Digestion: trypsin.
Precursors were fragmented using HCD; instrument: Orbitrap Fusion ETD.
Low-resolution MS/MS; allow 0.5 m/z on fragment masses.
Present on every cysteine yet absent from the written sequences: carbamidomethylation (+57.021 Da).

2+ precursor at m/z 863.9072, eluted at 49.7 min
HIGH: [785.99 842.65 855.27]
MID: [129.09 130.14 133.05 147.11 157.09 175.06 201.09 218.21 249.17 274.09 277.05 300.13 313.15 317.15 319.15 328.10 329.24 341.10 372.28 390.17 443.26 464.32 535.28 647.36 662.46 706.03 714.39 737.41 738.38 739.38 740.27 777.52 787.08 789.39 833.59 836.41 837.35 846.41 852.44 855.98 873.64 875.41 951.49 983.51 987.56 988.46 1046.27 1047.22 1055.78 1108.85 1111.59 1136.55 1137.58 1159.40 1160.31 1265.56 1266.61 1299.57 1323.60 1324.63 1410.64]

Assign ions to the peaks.
129.09	a1 or y1-18
147.11	y1
157.09	b1
201.09	y2-17
218.21	y2
300.13	b2-17
317.15	b2
319.15	y3
535.28	y5
662.46	y12(2+)
706.03	y13(2+)
739.38	y7
740.27	y7 isotope
785.99	y14(2+)
852.44	y8
855.27	precursor-18(2+)
875.41	b7
983.51	y9
988.46	b8
1111.59	y10
1323.60	y12
1324.63	y12 isotope
1410.64	y13

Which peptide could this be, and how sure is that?
(+43.01)-ICSPDKMIGFSETAK
Estimated confidence: fairly confident